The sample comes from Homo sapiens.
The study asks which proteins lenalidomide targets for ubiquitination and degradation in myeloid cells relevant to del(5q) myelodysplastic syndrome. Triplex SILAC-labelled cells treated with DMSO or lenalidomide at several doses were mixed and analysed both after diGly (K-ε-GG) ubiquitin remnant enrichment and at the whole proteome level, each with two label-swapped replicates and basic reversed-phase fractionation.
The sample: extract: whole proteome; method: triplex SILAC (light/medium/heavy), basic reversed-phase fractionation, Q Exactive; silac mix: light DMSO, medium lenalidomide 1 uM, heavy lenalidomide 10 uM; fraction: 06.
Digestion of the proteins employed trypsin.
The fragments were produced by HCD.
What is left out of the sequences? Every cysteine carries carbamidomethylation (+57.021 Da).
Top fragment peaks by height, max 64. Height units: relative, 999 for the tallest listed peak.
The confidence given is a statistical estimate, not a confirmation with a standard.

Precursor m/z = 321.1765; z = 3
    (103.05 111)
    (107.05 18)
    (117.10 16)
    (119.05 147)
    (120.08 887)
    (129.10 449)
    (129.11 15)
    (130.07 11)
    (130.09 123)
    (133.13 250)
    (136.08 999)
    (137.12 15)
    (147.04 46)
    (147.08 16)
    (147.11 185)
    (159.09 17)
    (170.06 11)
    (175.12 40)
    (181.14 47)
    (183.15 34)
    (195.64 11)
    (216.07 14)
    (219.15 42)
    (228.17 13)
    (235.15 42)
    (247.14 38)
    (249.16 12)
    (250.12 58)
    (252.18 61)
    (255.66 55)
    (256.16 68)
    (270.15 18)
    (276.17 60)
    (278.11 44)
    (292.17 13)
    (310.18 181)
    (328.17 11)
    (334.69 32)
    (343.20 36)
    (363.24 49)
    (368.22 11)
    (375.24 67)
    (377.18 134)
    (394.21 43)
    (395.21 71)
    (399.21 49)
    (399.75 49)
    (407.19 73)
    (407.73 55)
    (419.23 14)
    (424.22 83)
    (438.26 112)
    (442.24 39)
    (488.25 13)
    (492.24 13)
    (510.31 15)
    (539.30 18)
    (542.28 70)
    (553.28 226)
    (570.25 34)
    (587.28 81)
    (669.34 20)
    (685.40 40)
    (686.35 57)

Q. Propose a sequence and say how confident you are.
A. FKVYNYK (confident, 99%)

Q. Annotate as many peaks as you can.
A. 147.11 is y1, 310.18 is y2, 424.22 is y3, 587.28 is y4, 686.35 is y5, 407.73 is y6^2, 276.17 is b2, 375.24 is b3, 129.10 is y1-H2O, 130.09 is y1-NH3, 292.17 is y2-H2O, 147.08 is y2-NH3^2, 407.19 is y3-NH3, 570.25 is y4-NH3, 399.21 is y6-NH3^2, 228.17 is internal-KV, 250.12 is internal-YN-CO, 278.11 is internal-YN, 120.08 is F immonium, 136.08 is Y immonium

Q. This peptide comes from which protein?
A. Protein kinase C theta type (PRKCQ, Q04759), residues 234 to 240.

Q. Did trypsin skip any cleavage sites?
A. The chain stayed uncut after K2, which makes 1.